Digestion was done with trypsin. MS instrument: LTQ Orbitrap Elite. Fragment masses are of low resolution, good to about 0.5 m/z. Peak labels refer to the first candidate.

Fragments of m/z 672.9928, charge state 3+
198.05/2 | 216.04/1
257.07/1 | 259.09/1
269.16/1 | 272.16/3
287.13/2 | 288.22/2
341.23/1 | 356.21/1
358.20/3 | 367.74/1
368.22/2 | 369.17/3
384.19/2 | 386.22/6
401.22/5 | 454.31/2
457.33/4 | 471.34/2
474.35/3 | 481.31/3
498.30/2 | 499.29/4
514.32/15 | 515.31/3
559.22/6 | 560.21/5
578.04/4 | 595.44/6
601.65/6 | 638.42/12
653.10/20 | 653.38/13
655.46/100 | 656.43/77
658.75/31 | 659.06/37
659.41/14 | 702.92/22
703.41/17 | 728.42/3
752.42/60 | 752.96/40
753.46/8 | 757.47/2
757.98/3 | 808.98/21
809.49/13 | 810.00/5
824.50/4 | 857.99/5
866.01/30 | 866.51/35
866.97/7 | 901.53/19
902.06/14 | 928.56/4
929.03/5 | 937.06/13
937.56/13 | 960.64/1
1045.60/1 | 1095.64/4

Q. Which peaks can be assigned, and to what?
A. [(638.42, "y11++"), (702.92, "y12++"), (752.42, "y13++"), (808.98, "y14++"), (866.01, "y15++"), (901.53, "y16++"), (937.06, "y17++"), (287.13, "b3+"), (401.22, "b4+"), (514.32, "b5+"), (498.30, "y4-H2O+"), (499.29, "y4-NH3+"), (198.05, "b2-H2O+"), (515.31, "b5+ isotope")]

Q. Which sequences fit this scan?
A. [Carbamyl]-TAANLVEAFHGESMANRR
Confidence: very likely